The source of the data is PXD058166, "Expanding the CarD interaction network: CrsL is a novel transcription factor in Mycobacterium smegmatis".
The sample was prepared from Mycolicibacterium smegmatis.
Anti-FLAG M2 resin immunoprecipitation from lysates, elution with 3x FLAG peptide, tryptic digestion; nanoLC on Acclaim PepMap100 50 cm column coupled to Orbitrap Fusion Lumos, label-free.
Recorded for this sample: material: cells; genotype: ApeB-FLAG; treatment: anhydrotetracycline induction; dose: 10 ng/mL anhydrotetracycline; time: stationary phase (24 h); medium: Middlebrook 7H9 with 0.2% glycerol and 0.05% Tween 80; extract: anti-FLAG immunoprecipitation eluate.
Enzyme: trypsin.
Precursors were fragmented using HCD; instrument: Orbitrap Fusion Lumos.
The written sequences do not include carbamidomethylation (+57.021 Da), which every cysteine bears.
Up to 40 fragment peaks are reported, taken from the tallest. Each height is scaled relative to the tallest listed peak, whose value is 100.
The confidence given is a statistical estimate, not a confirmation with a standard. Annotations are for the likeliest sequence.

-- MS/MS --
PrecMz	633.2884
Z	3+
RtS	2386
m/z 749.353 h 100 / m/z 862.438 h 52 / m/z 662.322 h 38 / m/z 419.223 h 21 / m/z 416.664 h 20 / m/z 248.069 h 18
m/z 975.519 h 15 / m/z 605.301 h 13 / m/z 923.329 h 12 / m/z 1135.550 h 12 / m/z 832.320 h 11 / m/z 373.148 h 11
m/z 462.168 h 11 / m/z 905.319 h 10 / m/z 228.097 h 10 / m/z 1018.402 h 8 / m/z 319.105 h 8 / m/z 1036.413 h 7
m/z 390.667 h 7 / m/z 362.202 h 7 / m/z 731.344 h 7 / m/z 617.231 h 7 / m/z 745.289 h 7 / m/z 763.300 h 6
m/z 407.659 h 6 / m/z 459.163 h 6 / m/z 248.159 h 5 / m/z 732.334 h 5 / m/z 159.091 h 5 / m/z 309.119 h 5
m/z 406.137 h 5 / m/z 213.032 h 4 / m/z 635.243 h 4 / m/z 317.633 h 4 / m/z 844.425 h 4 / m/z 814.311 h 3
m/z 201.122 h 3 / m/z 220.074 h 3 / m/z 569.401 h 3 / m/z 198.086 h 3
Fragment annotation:
y7+: 749.353
y8+: 862.438
y6+: 662.322
y4+: 419.223
b2+: 248.069
y9+: 975.519
y5+: 605.301
b9+: 923.329
y10+: 1135.550
b9-H2O+: 905.319
b10-H2O+: 1018.402
b3+: 319.105
b10+: 1036.413
y3+: 362.202
y7-H2O+: 731.344
b7-H2O+: 617.231
b8-H2O+: 745.289
b8+: 763.300
b5-H2O+: 459.163
y2+: 248.159
y7-NH3+: 732.334
imm(W): 159.091
b4+: 406.137
b7+: 635.243
y8-H2O+: 844.425
int. IS: 201.122
a2+: 220.074
Ranked matches:
1) SCASAGTQCLISGWGNTK | 0.99
PTMs: only the fixed ones
Molecular formula: C77H124N24O28S2
Monoisotopic mass: 1896.8458 Da
Precursor mass error: -1.3 ppm
Intensity explained: 80%
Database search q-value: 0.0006
Protein: Serine protease 1 (PRSS1, P00760)
Position in protein: 131-148
Measured neutral mass: 1896.843 Da
Termini: one end was not made by the enzyme
Residues the ladder does not order: S1-C2, A5-T7, T17-K18